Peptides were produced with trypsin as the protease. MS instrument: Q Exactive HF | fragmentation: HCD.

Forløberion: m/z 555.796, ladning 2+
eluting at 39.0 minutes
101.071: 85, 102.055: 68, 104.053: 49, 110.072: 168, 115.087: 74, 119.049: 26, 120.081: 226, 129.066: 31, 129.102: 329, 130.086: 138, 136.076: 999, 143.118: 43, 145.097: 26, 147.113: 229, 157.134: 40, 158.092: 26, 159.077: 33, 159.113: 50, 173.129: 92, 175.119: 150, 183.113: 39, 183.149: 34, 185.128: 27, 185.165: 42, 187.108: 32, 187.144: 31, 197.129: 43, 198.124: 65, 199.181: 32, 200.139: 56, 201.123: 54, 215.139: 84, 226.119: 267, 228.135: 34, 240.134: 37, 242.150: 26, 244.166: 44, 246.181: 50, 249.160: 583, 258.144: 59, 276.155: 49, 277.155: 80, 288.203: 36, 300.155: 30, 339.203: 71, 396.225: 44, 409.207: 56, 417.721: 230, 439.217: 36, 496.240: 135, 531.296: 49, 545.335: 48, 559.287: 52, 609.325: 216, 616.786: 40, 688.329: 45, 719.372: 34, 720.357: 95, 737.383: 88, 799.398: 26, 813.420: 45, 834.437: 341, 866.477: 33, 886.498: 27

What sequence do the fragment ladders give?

Precursor at m/z 555.796 and 2+, hence neutral mass 1109.577 Da.

y-ion ladder, read starting at the C-terminus, from H2O plus a proton (19.018):
y1 147.113: +128.095 = K
y2 276.155: +129.042 = E
y3 439.217: +163.062 = Y
y4 496.240: +57.023 = G
y5 609.325: +113.085 = L/I
y6 737.383: +128.058 = Q
y7 834.437: +97.054 = P
From the last y ion up to MH+: 276.15 = a gap, perhaps L/I + Y

These singly charged ions give only part of the sequence: [gap 276.15]PQLGYEK. Leu and Ile weigh the same, so both are written L.

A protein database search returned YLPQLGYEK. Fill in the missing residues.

The gap of 276.15 is YL, calculated 276.147.
Peptide mass: 1109.576 Da (calculated).

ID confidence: very high, 99%
Peak labels: 101.071 = immonium Q, 102.055 = immonium E, 129.102 = y1-H2O, 130.086 = y1-NH3, 136.076 = immonium Y, 147.113 = y1, 198.124 = int PQ-CO, 226.119 = int PQ, 242.150 = int QL, 249.160 = a2, 258.144 = y2-H2O, 276.155 = y2, 277.155 = b2, 339.203 = int LPQ, 396.225 = int PQLG, 409.207 = y7-NH3^2, 417.721 = y7^2, 439.217 = y3, 496.240 = y4, 559.287 = int PQLGY, 609.325 = y5, 688.329 = int PQLGYE, 719.372 = y6-H2O, 720.357 = y6-NH3, 737.383 = y6, 834.437 = y7